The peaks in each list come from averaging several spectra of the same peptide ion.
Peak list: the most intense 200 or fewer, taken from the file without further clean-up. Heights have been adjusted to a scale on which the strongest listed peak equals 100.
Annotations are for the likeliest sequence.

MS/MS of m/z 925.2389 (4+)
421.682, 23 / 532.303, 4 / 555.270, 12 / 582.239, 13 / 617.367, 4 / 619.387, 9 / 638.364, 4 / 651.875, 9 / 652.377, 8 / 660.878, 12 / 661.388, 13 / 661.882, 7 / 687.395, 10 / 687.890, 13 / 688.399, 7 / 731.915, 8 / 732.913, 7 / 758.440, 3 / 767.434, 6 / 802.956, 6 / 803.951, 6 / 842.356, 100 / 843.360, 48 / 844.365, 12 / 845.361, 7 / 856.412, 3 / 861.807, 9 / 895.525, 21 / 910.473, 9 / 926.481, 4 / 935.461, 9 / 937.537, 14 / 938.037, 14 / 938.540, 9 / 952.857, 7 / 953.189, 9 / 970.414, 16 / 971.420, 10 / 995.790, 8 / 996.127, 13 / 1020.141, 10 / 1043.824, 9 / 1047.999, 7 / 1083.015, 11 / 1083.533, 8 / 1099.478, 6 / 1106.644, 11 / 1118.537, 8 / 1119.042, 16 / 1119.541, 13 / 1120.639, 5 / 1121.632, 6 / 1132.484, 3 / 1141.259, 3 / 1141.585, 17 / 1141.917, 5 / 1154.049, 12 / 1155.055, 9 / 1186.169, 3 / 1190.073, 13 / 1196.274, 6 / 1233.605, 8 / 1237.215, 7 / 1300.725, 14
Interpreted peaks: 842.356 [y6], 843.360 [y6 M+1], 421.682 [y6(2+)], 895.525 [b8], 970.414 [y7], 1119.042 [y19(2+) M+1], 937.537 [b18(2+)], 938.037 [b18(2+) M+1], 1300.725 [b25(2+)], 1119.541 [y19(2+) M+2], 582.239 [y4], 687.890 [b13-NH3(2+)], 661.388 [b12(2+) M+1], 660.878 [b12(2+)], 1154.049 [y20(2+)], 844.365 [y6 M+2], 1083.015 [y18(2+)], 1106.644 [b21(2+)], 971.420 [y7 M+1], 687.395 [b13-H2O(2+)], 953.189 [b27(3+) M+1], 651.875 [b12-H2O(2+)], 938.540 [b18(2+) M+2], 1083.533 [y18(2+) M+1], 731.915 [b14(2+)], 1118.537 [y19(2+)], 652.377 [b12-H2O(2+) M+1], 688.399 [b13-NH3(2+) M+1], 952.857 [b27(3+)], 661.882 [b12(2+) M+2], 845.361 [y6 M+3], 802.956 [b16(2+)], 767.434 [b15(2+)], 1121.632 [b10 M+1], 1120.639 [b10], 617.367 [b11(2+)], 532.303 [b5], 758.440 [b15-H2O(2+)], 1141.259 [y31(3+)]
First choice: LYGVVLHIPQISAAAALRPQLTGTEQQPYYDER
How sure: 0.99
PTMs: none; Molecular formula: C167H261N45O50; Monoisotopic mass: 3696.9264 Da; Bonds covered: 16 of 32; Stretches of unproven order: L1-Y2, G3-V5, L6-I8, P9-Q10, L17-R18, P19-L21, T22-E25, P28-Y29, Y30-R33

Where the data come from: Derived from Zea mays. Fragmentation = CID.